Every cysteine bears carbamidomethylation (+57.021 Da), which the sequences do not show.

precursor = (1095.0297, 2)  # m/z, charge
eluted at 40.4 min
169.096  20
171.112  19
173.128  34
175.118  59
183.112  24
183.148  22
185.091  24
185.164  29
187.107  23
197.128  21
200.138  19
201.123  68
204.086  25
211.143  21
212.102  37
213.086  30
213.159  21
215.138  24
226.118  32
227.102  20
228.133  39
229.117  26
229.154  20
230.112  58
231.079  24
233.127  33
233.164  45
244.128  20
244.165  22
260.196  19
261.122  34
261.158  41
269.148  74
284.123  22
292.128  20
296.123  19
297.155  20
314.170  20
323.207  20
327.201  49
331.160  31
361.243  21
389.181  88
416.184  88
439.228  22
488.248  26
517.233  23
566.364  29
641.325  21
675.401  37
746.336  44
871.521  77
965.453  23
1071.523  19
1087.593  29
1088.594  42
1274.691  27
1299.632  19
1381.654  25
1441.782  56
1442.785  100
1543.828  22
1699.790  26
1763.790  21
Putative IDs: not identified
Precursor neutral mass: 2188.045 Da

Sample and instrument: Digestion protease: trypsin. For these measurements the instrument was Orbitrap Fusion Lumos and fragmentation was done by HCD.